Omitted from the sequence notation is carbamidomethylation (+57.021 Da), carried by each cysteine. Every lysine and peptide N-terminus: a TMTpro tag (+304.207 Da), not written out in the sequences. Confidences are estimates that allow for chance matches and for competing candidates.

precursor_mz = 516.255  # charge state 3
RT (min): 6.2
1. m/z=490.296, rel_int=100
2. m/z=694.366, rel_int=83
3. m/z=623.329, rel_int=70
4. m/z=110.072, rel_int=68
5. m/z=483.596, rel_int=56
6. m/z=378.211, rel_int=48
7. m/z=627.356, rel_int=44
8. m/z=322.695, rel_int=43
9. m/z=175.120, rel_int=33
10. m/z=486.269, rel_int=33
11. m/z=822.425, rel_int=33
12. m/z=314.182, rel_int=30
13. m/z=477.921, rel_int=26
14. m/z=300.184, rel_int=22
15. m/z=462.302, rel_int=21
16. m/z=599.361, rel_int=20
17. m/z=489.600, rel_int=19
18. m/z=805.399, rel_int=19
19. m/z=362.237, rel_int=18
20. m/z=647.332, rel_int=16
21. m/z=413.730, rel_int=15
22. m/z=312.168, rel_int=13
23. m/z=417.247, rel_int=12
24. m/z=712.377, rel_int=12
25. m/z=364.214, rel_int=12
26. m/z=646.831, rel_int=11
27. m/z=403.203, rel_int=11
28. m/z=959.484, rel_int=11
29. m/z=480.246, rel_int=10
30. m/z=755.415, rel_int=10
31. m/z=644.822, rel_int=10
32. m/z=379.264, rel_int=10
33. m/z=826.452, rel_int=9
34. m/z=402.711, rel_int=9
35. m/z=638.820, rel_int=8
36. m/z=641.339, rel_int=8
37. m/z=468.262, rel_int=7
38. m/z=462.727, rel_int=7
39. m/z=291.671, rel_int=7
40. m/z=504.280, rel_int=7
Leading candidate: GQHQAHS[Phospho]LER
Conf.: confident
Mods: phosphorylation on S7 | Molecular formula: C55[13C]7H101N20[15N]2O22P | Explained intensity: 74% | From protein: Myelin proteolipid protein (Plp1, P60202) | Residues: 128-137 | Protein's organism: Mus musculus | Neutral mass: 1545.743 Da
Peaks accounted for:
1. m/z=490.296, rel_int=100, ion=b2
2. m/z=694.366, rel_int=83, ion=y6-H3PO4
3. m/z=623.329, rel_int=70, ion=y5-H3PO4
4. m/z=110.072, rel_int=68, ion=H immonium
5. m/z=483.596, rel_int=56, ion=precursor-H3PO4+++
6. m/z=378.211, rel_int=48, ion=b4++
7. m/z=627.356, rel_int=44, ion=b3
8. m/z=322.695, rel_int=43, ion=unassigned
9. m/z=175.120, rel_int=33, ion=y1
10. m/z=486.269, rel_int=33, ion=y4-H3PO4
11. m/z=822.425, rel_int=33, ion=y7-H3PO4
12. m/z=314.182, rel_int=30, ion=b3++
13. m/z=477.921, rel_int=26, ion=unassigned
14. m/z=300.184, rel_int=22, ion=unassigned
15. m/z=462.302, rel_int=21, ion=a2
16. m/z=599.361, rel_int=20, ion=a3
17. m/z=489.600, rel_int=19, ion=unassigned
18. m/z=805.399, rel_int=19, ion=unassigned
19. m/z=362.237, rel_int=18, ion=b1
20. m/z=647.332, rel_int=16, ion=unassigned
21. m/z=413.730, rel_int=15, ion=b5++
22. m/z=312.168, rel_int=13, ion=y5-H3PO4++
23. m/z=417.247, rel_int=12, ion=y3
24. m/z=712.377, rel_int=12, ion=unassigned
25. m/z=364.214, rel_int=12, ion=unassigned
26. m/z=646.831, rel_int=11, ion=unassigned
27. m/z=403.203, rel_int=11, ion=unassigned
28. m/z=959.484, rel_int=11, ion=y8-H3PO4
29. m/z=480.246, rel_int=10, ion=y8-H3PO4++
30. m/z=755.415, rel_int=10, ion=b4
31. m/z=644.822, rel_int=10, ion=unassigned
32. m/z=379.264, rel_int=10, ion=unassigned
33. m/z=826.452, rel_int=9, ion=b5
34. m/z=402.711, rel_int=9, ion=unassigned
35. m/z=638.820, rel_int=8, ion=unassigned
36. m/z=641.339, rel_int=8, ion=unassigned
37. m/z=468.262, rel_int=7, ion=unassigned
38. m/z=462.727, rel_int=7, ion=unassigned
39. m/z=291.671, rel_int=7, ion=unassigned
40. m/z=504.280, rel_int=7, ion=unassigned

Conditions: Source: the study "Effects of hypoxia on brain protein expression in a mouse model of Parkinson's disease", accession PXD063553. Species: Mus musculus. Sample details: strain: C57BL/6J; material: substantia nigra; extract: phosphopeptide enrichment (Fe-NTA); method: TMTpro multiplex, Orbitrap LC-MS/MS; mixed conditions: alpha-synuclein monomer or preformed fibril injection, normoxia (21% oxygen) or hypoxia (11% oxygen). Proteolytic enzyme: trypsin. Method used for fragmentation: HCD.